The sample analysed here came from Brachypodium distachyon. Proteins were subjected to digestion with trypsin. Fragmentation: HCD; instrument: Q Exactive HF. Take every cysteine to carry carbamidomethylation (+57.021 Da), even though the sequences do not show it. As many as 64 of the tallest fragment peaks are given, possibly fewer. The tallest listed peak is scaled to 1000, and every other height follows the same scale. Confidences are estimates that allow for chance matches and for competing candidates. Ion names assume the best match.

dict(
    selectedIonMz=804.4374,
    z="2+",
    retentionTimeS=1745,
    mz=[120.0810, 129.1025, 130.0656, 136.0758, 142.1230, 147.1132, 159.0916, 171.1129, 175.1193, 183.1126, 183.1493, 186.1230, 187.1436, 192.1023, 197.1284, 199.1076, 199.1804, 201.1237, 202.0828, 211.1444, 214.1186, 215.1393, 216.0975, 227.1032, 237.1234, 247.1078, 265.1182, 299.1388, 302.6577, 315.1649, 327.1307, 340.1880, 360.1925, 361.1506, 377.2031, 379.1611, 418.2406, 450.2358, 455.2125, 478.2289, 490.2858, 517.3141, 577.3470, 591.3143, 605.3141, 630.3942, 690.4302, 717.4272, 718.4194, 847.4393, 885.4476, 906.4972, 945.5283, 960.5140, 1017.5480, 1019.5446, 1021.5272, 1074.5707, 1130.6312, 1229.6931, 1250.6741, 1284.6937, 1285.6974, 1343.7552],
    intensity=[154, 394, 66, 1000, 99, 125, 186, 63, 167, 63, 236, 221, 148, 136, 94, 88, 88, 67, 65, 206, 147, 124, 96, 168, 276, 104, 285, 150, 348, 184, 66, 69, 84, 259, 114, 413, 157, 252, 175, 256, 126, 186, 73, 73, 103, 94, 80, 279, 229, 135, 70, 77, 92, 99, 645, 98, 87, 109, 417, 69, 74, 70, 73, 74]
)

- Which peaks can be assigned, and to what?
  129.10 is y1-18, 136.08 is imm(Y), 147.11 is y1, 171.11 is internal-LG, 186.12 is internal-NV-28, 187.14 is internal-LT-28, 197.13 is internal-LT-18, 214.12 is internal-NV, 215.14 is internal-LT, 216.10 is internal-TN, 237.12 is a2, 247.11 is b2-18, 265.12 is b2, 315.16 is internal-TNV, 361.15 is b3-18, 377.20 is y3, 379.16 is b3, 450.24 is a4, 478.23 is b4, 490.29 is y4, 591.31 is b5, 605.31 is y5, 847.44 is y7, 1017.55 is y9, 1130.63 is y10, 1229.69 is y11, 1343.76 is y12

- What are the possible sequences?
  YTNVLGLELDLTEK - 99%